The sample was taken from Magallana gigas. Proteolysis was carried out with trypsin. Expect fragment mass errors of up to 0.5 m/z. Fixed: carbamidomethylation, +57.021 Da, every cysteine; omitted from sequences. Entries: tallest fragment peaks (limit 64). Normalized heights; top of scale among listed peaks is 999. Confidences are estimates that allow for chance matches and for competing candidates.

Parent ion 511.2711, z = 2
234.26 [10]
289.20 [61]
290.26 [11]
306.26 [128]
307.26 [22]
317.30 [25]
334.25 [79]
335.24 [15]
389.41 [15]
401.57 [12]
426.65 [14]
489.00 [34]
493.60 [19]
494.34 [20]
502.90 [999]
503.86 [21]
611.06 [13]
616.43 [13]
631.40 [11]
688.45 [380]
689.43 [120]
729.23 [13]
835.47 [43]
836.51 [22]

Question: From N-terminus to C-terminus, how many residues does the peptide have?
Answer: The peptide is 8 residues long.

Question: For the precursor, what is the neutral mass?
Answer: Neutral mass: 1020.528 Da; formula: (m/z − 1.00728) × 2.

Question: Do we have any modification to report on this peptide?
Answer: Modifications to report: none.

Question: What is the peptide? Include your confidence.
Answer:
* WFGELLEK: high, 99%

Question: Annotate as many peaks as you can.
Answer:
mz,ion
688.45,y6
306.26,a2
689.43,y6 M+1
334.25,b2
835.47,y7
836.51,y7 M+1

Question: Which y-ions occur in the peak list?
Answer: y6 and y7.

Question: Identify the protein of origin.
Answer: Uncharacterized protein (A0A8W8MDQ0), residues 178 to 185 (not unique: other genes encoding it, 6).

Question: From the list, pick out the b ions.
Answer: b2.